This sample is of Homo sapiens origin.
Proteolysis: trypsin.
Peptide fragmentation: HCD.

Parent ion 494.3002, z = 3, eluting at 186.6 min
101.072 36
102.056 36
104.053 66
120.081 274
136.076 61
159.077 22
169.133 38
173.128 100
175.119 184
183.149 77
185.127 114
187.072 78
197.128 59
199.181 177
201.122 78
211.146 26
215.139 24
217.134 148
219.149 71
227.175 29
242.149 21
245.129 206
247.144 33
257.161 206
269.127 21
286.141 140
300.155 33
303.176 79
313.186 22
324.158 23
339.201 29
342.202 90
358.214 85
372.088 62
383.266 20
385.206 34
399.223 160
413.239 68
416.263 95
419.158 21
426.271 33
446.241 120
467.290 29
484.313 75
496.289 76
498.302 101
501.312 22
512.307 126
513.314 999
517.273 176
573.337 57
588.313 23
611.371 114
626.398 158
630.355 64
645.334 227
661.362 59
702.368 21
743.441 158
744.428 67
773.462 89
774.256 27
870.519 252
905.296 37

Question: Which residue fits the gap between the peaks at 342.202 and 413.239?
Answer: Observed 71.037, residue mass 71.037, matched to alanine (A).

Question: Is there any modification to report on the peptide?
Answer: No, there is none to report.

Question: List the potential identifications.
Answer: LLDAVVPFLPLQR, probability 99%

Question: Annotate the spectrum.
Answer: 175.12 (y1), 303.18 (y2), 416.26 (y3), 513.31 (y4), 257.16 (y4^2), 626.40 (y5), 773.46 (y6), 870.52 (y7), 227.18 (b2), 342.20 (b3), 413.24 (b4), 512.31 (b5), 611.37 (b6), 496.29 (y4-17), 199.18 (a2), 484.31 (a5), 159.08 (internal DA-28), 169.13 (internal VP-28), 183.15 (internal LP-28), 187.07 (internal DA), 197.13 (internal VP), 211.15 (internal LP), 217.13 (internal PF-28), 242.15 (internal LQ), 245.13 (internal PF), 286.14 (internal DAV), 300.16 (internal LDA), 339.20 (internal PLQ), 358.21 (internal PFL), 385.21 (internal DAVV), 399.22 (internal LDAV), 101.07 (immonium Q), 120.08 (immonium F)